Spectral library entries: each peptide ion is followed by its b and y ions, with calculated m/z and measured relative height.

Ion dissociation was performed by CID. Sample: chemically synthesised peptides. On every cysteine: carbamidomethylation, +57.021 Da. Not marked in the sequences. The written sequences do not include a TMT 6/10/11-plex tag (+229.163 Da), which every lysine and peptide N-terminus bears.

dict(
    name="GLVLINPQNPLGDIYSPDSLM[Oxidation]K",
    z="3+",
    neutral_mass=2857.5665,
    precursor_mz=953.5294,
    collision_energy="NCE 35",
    m_z=np.array([376.276, 400.276, 468.257, 499.344, 511.773, 523.311, 593.305, 612.428, 636.395, 649.847, 707.360, 723.427, 725.512, 735.871, 792.413, 838.454, 839.555, 840.939, 897.961, 935.507, 936.608, 1010.517, 1022.539, 1064.667, 1067.538, 1124.080, 1178.709, 1180.622, 1185.602, 1275.762, 1286.698, 1298.686, 1388.846, 1413.713, 1445.868, 1470.735, 1560.895, 1673.979, 1680.872, 1837.042, 1924.074]),
    y=np.array([13.0, 6.0, 21.0, 12.0, 14.0, 10.0, 10.0, 13.0, 5.0, 4.0, 3.0, 14.0, 85.0, 6.0, 4.0, 23.0, 100.0, 56.0, 14.0, 84.0, 30.0, 36.0, 88.0, 20.0, 36.0, 4.0, 59.0, 10.0, 74.0, 1.0, 2.0, 6.0, 6.0, 3.0, 3.0, 3.0, 4.0, 5.0, 4.0, 4.0, 4.0]),
    assignment=["y1", "b2", "y6++", "b3", "y7++", "y2", "y8++", "b4", "y3", "y9++", "y10++", "y4", "b5", "y11++", "y12++", "y5", "b6", "y13++", "y14++", "y6", "b7", "y16++", "y7", "b8", "y17++", "y18++", "b9", "y19++", "y8", "b10", "y21++", "y9", "b11", "y10", "b12", "y11", "b13", "b14", "y13", "b15", "b16"]
)

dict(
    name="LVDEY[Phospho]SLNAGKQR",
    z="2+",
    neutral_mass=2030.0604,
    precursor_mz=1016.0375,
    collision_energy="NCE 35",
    m_z=np.array([343.254, 442.323, 557.350, 660.435, 673.345, 686.392, 717.457, 737.866, 788.494, 795.380, 844.914, 864.952, 902.537, 928.982, 929.422, 1102.653, 1129.538, 1243.581, 1314.618, 1345.683, 1371.640, 1474.725, 1589.752, 1688.821, 1728.897, 1856.956]),
    y=np.array([12.0, 19.0, 100.0, 4.0, 1.0, 19.0, 22.0, 9.0, 22.0, 6.0, 9.0, 4.0, 19.0, 18.0, 14.0, 12.0, 8.0, 16.0, 12.0, 17.0, 4.0, 31.0, 15.0, 10.0, 3.0, 7.0]),
    assignment=["b1", "b2", "b3", "y3", "y9++", "b4", "y4", "y10++", "y5", "y11++", "y12++", "b11++", "y6", "b12++", "b5", "y8", "b7", "b8", "b9", "y9", "b10", "y10", "y11", "y12", "b11", "b12"]
)

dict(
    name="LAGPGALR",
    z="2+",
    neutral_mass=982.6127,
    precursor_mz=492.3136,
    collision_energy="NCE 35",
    m_z=np.array([175.119, 288.203, 343.254, 359.240, 414.291, 416.262, 471.313, 513.314, 568.366, 570.336, 625.387, 641.373, 696.424, 809.508]),
    y=np.array([35.0, 3.0, 55.0, 1.0, 35.0, 2.0, 44.0, 16.0, 3.0, 39.0, 30.0, 89.0, 100.0, 69.0]),
    assignment=["y1", "y2", "b1", "y3", "b2", "y4", "b3", "y5", "b4", "y6", "b5", "y7", "b6", "b7"]
)

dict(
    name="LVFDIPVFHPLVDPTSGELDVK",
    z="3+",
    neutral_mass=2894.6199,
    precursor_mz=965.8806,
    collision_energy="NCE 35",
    m_z=np.array([343.254, 376.276, 442.323, 475.344, 589.391, 590.371, 645.343, 649.379, 697.905, 703.455, 704.418, 754.447, 799.946, 803.982, 817.502, 832.498, 861.495, 868.475, 889.519, 910.021, 914.555, 942.009, 976.551, 1004.061, 1013.623, 1040.070, 1077.599, 1097.093, 1154.125, 1160.692, 1174.652, 1211.149, 1227.660, 1260.683, 1277.194, 1289.679, 1297.751, 1388.747, 1501.831, 1598.884, 1721.983]),
    y=np.array([4.0, 7.0, 5.0, 20.0, 3.0, 6.0, 1.0, 32.0, 5.0, 10.0, 49.0, 25.0, 23.0, 24.0, 34.0, 4.0, 84.0, 8.0, 10.0, 2.0, 3.0, 3.0, 4.0, 2.0, 17.0, 4.0, 4.0, 42.0, 6.0, 33.0, 100.0, 14.0, 9.0, 3.0, 8.0, 30.0, 29.0, 12.0, 4.0, 29.0, 3.0]),
    assignment=["b1", "y1", "b2", "y2", "b3", "y3", "y10++", "b9++", "b10++", "y4", "b4", "b11++", "y13++", "b12++", "b5", "y5", "b13++", "y14++", "y6", "b14++", "b6", "y15++", "y7", "b16++", "b7", "y17++", "y8", "b18++", "y19++", "b8", "y9", "b20++", "y20++", "b21++", "y21++", "y10", "b9", "y11", "y12", "y13", "b13"]
)

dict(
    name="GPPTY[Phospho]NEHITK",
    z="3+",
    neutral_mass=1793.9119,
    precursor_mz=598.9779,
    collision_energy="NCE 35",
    m_z=np.array([287.192, 295.707, 364.237, 376.276, 384.244, 428.758, 477.323, 481.297, 485.780, 582.345, 590.407, 603.263, 607.294, 659.805, 706.345, 710.329, 727.466, 754.871, 825.375, 856.509, 939.417, 1068.460]),
    y=np.array([8.0, 1.0, 15.0, 21.0, 2.0, 3.0, 100.0, 1.0, 6.0, 13.0, 63.0, 35.0, 1.0, 30.0, 3.0, 7.0, 10.0, 19.0, 7.0, 1.0, 9.0, 24.0]),
    assignment=["b1", "y3++", "y4++", "y1", "b2", "y5++", "y2", "b3", "y6++", "b4", "y3", "b8++", "y7++", "b9++", "y9++", "b10++", "y4", "y10++", "b5", "y5", "b6", "b7"]
)

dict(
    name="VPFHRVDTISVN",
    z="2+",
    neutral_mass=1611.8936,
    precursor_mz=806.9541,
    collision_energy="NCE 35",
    m_z=np.array([329.239, 426.291, 483.298, 533.293, 540.811, 573.360, 591.335, 642.838, 647.877, 648.320, 691.393, 710.419, 740.927, 866.520, 903.489, 965.588, 1040.548, 1080.615, 1187.617, 1284.670, 1294.747]),
    y=np.array([55.0, 1.0, 4.0, 2.0, 58.0, 11.0, 13.0, 3.0, 26.0, 15.0, 33.0, 6.0, 65.0, 2.0, 4.0, 2.0, 3.0, 13.0, 1.0, 100.0, 2.0]),
    assignment=["b1", "b2", "b6++", "y5", "b7++", "b3", "b8++", "y11++", "b9++", "y6", "b10++", "b4", "b11++", "b5", "y8", "b6", "y9", "b7", "y10", "y11", "b9"]
)

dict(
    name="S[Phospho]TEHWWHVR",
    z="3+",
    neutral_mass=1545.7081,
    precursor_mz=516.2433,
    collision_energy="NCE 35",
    m_z=np.array([175.119, 206.127, 274.187, 299.166, 382.663, 392.206, 397.169, 411.246, 460.736, 475.702, 498.216, 568.742, 575.781, 597.326, 627.259, 637.271, 686.805, 764.318, 783.405, 920.464, 950.397, 1136.476]),
    y=np.array([12.0, 2.0, 8.0, 6.0, 61.0, 50.0, 7.0, 44.0, 51.0, 48.0, 18.0, 8.0, 16.0, 100.0, 22.0, 39.0, 11.0, 33.0, 58.0, 1.0, 2.0, 2.0]),
    assignment=["y1", "y3++", "y2", "y4++", "b4++", "y5++", "b1", "y3", "y6++", "b5++", "b2", "b6++", "y8++", "y4", "b3", "b7++", "b8++", "b4", "y5", "y6", "b5", "b6"]
)

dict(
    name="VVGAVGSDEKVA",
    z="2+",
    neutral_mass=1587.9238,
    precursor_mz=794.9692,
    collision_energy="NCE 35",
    m_z=np.array([329.239, 428.307, 485.328, 517.290, 546.381, 556.366, 581.319, 630.854, 655.434, 675.424, 700.911, 712.456, 750.445, 877.483, 914.514, 934.504, 1033.573, 1043.557, 1104.610, 1161.631, 1260.700]),
    y=np.array([37.4, 20.2, 19.2, 1.0, 20.2, 39.4, 3.0, 7.1, 43.4, 61.6, 82.8, 13.1, 100.0, 10.1, 54.5, 59.6, 26.3, 13.1, 18.2, 50.5, 49.5]),
    assignment=["b1", "b2", "b3", "y8++", "y3", "b4", "y10++", "y11++", "b5", "y4", "b10++", "b6", "b11++", "y6", "b8", "y7", "y8", "b9", "y9", "y10", "y11"]
)

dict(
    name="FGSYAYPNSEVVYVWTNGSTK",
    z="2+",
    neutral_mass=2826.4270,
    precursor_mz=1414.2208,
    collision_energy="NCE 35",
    m_z=np.array([434.260, 477.323, 521.292, 564.355, 621.377, 684.355, 735.420, 755.393, 836.468, 918.456, 1015.509, 1022.547, 1072.547, 1121.615, 1129.552, 1154.078, 1216.584, 1284.679, 1345.626, 1383.747, 1444.695, 1482.815, 1543.763, 1611.858, 1698.890, 1706.826, 1805.895, 1812.933, 1909.986, 1991.974]),
    y=np.array([4.0, 5.0, 13.0, 3.0, 10.0, 29.0, 12.0, 75.0, 34.0, 100.0, 2.0, 97.0, 1.0, 35.0, 8.0, 5.0, 6.0, 64.0, 21.0, 31.0, 21.0, 15.0, 36.0, 5.0, 7.0, 37.0, 48.0, 4.0, 82.0, 12.0]),
    assignment=["b2", "y2", "b3", "y3", "y4", "b4", "y5", "b5", "y6", "b6", "b7", "y7", "y17++", "y8", "b8", "y18++", "b9", "y9", "b10", "y10", "b11", "y11", "b12", "y12", "y13", "b13", "b14", "y14", "y15", "b15"]
)

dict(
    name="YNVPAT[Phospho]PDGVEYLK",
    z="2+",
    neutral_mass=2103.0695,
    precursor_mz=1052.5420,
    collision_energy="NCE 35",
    m_z=np.array([376.276, 393.234, 489.360, 507.276, 575.321, 606.345, 652.423, 665.828, 701.347, 703.398, 749.873, 774.435, 781.466, 799.407, 856.429, 880.534, 937.556, 955.449, 1149.635, 1167.528, 1323.618, 1330.649, 1401.686, 1452.661, 1498.739, 1597.808, 1615.724, 1711.851, 1728.808]),
    y=np.array([15.0, 4.0, 6.0, 21.0, 2.0, 48.0, 9.0, 2.0, 5.0, 3.0, 3.0, 22.0, 7.0, 3.0, 8.0, 6.0, 60.0, 7.0, 100.0, 21.0, 2.0, 3.0, 15.0, 2.0, 16.0, 2.0, 2.0, 1.0, 3.0]),
    assignment=["y1", "b1", "y2", "b2", "y8++", "b3", "y3", "y9++", "y10++", "b4", "y11++", "b5", "y4", "y12++", "y13++", "y5", "y6", "b6", "y8", "b8", "b10", "y9", "y10", "b11", "y11", "y12", "b12", "y13", "b13"]
)